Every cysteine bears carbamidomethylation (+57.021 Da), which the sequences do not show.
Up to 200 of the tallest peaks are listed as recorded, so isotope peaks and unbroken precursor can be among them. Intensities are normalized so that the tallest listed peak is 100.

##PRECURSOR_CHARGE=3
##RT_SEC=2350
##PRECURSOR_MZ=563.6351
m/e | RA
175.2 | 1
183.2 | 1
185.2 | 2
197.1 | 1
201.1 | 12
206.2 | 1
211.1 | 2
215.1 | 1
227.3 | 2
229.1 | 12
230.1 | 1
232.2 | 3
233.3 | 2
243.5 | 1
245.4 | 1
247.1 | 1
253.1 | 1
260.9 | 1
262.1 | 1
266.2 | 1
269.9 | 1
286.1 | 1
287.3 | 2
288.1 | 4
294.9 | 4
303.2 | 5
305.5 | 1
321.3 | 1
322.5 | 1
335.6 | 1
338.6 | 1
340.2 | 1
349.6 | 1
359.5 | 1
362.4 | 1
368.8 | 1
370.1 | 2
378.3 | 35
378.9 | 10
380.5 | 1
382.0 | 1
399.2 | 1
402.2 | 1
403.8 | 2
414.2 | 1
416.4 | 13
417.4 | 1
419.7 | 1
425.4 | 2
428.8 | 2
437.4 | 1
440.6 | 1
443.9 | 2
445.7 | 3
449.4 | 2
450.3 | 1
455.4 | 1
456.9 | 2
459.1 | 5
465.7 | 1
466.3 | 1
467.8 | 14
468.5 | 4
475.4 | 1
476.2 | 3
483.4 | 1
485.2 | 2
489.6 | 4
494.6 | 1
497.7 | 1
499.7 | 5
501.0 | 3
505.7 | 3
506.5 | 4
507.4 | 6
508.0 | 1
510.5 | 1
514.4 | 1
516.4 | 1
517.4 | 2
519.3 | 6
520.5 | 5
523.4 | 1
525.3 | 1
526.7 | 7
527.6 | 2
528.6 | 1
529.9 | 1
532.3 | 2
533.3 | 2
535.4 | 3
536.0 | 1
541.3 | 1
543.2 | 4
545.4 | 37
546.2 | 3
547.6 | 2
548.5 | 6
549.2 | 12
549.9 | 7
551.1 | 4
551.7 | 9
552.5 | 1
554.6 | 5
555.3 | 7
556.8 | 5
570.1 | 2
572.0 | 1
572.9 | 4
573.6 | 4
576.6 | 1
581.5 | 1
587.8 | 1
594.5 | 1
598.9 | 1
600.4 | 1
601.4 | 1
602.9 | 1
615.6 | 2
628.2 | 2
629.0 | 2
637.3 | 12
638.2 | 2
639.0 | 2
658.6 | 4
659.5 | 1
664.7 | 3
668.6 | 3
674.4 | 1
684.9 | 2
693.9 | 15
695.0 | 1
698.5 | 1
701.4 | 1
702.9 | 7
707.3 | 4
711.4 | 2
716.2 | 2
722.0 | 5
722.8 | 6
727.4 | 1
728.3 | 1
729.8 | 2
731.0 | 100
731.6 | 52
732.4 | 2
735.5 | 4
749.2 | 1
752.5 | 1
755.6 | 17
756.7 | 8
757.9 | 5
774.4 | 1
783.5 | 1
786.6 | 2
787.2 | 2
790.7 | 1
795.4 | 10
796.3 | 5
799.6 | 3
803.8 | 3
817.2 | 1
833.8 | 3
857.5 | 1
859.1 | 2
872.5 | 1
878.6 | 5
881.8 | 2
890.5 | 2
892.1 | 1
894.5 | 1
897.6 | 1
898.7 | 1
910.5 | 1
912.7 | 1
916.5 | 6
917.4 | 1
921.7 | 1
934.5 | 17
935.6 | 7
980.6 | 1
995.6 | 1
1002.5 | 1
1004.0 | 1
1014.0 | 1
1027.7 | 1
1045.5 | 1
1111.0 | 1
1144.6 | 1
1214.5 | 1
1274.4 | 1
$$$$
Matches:
1) VEGMRPYTPLELAGR [confident]
Modified residues: none; Chemical formula: C74H121N21O22S; Mass error: +7.0 ppm; Matched intensity: 45%; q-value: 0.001; Precursor neutral mass: 1687.883 Da; Order taken from the database: G3-R5, P6-Y7, G14-R15
Fragment ions:
731.0: y13^2
545.4: y5
378.3: y7^2
755.6: y7
934.5: b8
467.8: b8^2
416.4: y4
637.3: b11^2 or y11^2
229.1: b2
201.1: a2
795.4: y14^2
756.7: y7 isotope
935.6: b8 isotope
916.5: b8-18
303.2: y3
572.9: b10^2
658.6: y6
232.2: y2
287.3: b5^2
428.8: y8^2
417.4: y4 isotope
917.4: b8-18 isotope
659.5: y6 isotope

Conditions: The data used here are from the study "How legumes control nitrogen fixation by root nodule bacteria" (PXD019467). The sample was sourced from Rhizobium johnstonii 3841. Peptides were generated by digestion with trypsin. The instrument in this experiment was LTQ Orbitrap; ions were fragmented by CID. Fragment masses are of low resolution, good to about 0.5 m/z.